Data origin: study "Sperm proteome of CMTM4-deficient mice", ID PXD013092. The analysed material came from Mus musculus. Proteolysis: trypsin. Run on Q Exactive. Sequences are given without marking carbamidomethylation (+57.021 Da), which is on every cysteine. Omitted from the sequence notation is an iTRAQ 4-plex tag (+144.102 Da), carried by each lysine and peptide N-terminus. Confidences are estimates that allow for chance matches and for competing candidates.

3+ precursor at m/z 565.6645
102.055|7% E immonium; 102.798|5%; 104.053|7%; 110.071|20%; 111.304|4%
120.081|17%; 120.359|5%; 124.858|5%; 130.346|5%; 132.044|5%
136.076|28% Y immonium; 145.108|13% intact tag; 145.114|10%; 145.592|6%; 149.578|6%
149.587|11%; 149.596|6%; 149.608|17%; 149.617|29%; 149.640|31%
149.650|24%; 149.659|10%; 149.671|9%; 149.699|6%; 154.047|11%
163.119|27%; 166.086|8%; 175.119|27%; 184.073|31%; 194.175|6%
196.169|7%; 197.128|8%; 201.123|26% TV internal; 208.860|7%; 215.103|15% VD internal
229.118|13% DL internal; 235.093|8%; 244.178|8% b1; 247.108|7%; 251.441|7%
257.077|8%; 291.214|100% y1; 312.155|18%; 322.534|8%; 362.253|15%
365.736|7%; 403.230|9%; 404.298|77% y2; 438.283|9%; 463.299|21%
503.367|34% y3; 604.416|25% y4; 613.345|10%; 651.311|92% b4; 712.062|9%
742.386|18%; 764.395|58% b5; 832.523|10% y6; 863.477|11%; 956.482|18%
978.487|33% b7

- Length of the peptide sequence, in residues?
  Its length is 12 residues.

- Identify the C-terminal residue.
  Lysine, written K.

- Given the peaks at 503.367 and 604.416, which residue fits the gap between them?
  Measured gap 101.049 versus residue mass 101.048: a match to threonine (T).

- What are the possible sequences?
  VYEDLVDLTVLK
P(correct): 99%

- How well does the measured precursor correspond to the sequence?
  A theoretical m/z of 565.6655 puts the error at -1.7 ppm.

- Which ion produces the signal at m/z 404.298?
  m/z: 404.298 | Ion: y2 | Description: the last 2 residues (LK), charge 1+

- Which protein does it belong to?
  Dynein axonemal heavy chain 2 (Dnah2, P0C6F1), residues 2731 to 2742.